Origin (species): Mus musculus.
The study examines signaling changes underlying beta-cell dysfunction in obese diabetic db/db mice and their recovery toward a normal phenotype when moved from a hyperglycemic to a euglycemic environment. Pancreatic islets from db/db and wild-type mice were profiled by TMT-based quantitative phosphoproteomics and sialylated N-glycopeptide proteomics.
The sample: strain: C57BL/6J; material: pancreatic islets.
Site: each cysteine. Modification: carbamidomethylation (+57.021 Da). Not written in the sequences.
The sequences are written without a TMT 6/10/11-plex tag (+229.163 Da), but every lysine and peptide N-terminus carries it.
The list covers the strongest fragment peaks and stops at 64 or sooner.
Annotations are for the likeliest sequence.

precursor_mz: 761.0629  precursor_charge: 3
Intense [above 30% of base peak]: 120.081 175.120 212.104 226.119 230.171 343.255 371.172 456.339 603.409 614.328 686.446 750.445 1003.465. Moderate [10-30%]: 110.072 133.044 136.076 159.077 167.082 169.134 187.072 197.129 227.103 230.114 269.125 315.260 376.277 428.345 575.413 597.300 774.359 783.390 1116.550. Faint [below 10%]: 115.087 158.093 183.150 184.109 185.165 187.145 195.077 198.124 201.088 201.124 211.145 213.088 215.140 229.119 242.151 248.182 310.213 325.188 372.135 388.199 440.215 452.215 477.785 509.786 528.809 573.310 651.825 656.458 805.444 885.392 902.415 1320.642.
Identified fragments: {"imm(F)": 120.08, "imm(C(cam))": 133.04, "y1-NH3+": 158.09, "y1+": 175.12, "internal-PN-CO": 184.11, "internal-IT-CO": 187.15, "internal-IT-H2O": 197.13, "internal-LN[Deamidated]-CO": 201.12, "internal-PN": 212.10, "internal-IT": 215.14, "internal-LN[Deamidated]": 229.12, "internal-TQ": 230.11, "cleaved tag": 230.17, "internal-PNG": 269.13, "a1+": 315.26, "internal-PNL": 325.19, "b1+": 343.26, "internal-CPN": 372.14, "a2+": 428.35, "internal-PNLN[Deamidated]": 440.22, "b2+": 456.34, "a3+": 575.41, "y5-NH3+": 597.30, "b3+": 603.41, "y5+": 614.33, "y11-H2O++": 651.83, "b4-CH4SO+": 686.45, "b4+": 750.45, "y6+": 774.36, "y7-NH3+": 885.39, "y7+": 902.42, "y8+": 1003.47, "y9+": 1116.55, "y11+": 1320.64}
Peptide call: IIFM[Oxidation]PNGFITQCPNLN[Deamidated]R, probability 95%; IIFM[Oxidation]PNGFITQCPN[Deamidated]LNR, probability 5%
The site of the modification is ambiguous.
Molecular formula: C99[13C]4H162N25[15N]O28S2 | Calculated monoisotopic mass: 2280.1598 Da | Backbone bonds with an ion: 11 of 16 | Precursor neutral mass: 2280.167 Da | Order not shown by the fragments: P5-N6, G7-F8, P13-N16